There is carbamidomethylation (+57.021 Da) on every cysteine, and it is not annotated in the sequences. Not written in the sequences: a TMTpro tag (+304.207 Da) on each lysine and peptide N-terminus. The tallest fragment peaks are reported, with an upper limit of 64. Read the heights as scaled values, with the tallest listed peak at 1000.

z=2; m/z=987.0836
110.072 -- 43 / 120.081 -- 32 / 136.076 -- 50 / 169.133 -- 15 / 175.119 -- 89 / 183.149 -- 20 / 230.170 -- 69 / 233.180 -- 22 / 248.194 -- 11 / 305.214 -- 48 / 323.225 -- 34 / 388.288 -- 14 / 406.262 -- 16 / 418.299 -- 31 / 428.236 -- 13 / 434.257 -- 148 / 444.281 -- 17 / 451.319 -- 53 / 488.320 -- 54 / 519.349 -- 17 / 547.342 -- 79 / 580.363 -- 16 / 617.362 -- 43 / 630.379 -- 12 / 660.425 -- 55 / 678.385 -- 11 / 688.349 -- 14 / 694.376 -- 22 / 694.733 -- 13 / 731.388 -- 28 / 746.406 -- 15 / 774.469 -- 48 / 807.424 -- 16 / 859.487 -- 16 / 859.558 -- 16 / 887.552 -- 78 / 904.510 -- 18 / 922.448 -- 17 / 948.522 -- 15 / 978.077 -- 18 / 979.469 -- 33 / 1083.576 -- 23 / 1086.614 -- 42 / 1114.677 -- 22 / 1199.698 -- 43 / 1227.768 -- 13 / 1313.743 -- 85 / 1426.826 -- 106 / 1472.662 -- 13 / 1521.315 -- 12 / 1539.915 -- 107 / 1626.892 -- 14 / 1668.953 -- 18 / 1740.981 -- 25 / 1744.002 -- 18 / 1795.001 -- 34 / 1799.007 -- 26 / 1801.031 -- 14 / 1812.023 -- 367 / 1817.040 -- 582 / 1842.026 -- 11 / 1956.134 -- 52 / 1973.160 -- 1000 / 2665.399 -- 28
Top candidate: EILNLVQLEELSLR (secure, 99%)
Calculated monoisotopic mass: 1972.1529 Da
Error: -0.1 ppm
Matched intensity: 54%
Cleavages seen: 10 of 13
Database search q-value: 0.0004
Protein's organism: Python bivittatus
Order taken from the database: V6-Q7, L11-L13
Peak labels:
110.072 -- 43 (none) / 120.081 -- 32 (none) / 136.076 -- 50 (none) / 169.133 -- 15 (none) / 175.119 -- 89 (y1) / 183.149 -- 20 (none) / 230.170 -- 69 (none) / 233.180 -- 22 (none) / 248.194 -- 11 (none) / 305.214 -- 48 (tag ion) / 323.225 -- 34 (none) / 388.288 -- 14 (none) / 406.262 -- 16 (a1) / 418.299 -- 31 (none) / 428.236 -- 13 (none) / 434.257 -- 148 (b1) / 444.281 -- 17 (none) / 451.319 -- 53 (none) / 488.320 -- 54 (y4) / 519.349 -- 17 (a2) / 547.342 -- 79 (b2) / 580.363 -- 16 (none) / 617.362 -- 43 (y5) / 630.379 -- 12 (none) / 660.425 -- 55 (b3) / 678.385 -- 11 (none) / 688.349 -- 14 (none) / 694.376 -- 22 (none) / 694.733 -- 13 (none) / 731.388 -- 28 (none) / 746.406 -- 15 (y6) / 774.469 -- 48 (b4) / 807.424 -- 16 (none) / 859.487 -- 16 (y7) / 859.558 -- 16 (a5) / 887.552 -- 78 (b5) / 904.510 -- 18 (none) / 922.448 -- 17 (none) / 948.522 -- 15 (none) / 978.077 -- 18 (prec-18^2+) / 979.469 -- 33 (none) / 1083.576 -- 23 (none) / 1086.614 -- 42 (y9) / 1114.677 -- 22 (b7) / 1199.698 -- 43 (y10) / 1227.768 -- 13 (b8) / 1313.743 -- 85 (y11) / 1426.826 -- 106 (y12) / 1472.662 -- 13 (none) / 1521.315 -- 12 (none) / 1539.915 -- 107 (y13) / 1626.892 -- 14 (none) / 1668.953 -- 18 (b12-17) / 1740.981 -- 25 (none) / 1744.002 -- 18 (none) / 1795.001 -- 34 (none) / 1799.007 -- 26 (none) / 1801.031 -- 14 (none) / 1812.023 -- 367 (none) / 1817.040 -- 582 (none) / 1842.026 -- 11 (none) / 1956.134 -- 52 (none) / 1973.160 -- 1000 (prec) / 2665.399 -- 28 (none)

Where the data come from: Source species: Python bivittatus. The study asks how post-prandial cardiac hypertrophy in Burmese pythons regresses during fasting after a meal. Python ventricular tissue from several feeding timepoints (2 pythons per timepoint, 2 preparations per ventricle) was profiled by TMT-based proteomics alongside transcriptomics, and FoxO1 function was tested in cultured cardiomyocytes treated with post-fed python plasma. Conditions of this sample: material: heart ventricle tissue; mixed: pooled feeding timepoints (TMT multiplex). The digesting enzyme was trypsin. The mass spectrometer used for acquisition was Q Exactive HF-X. The peak lists were processed by MaxQuant, which moves fragments of known charge to their 1+ m/z.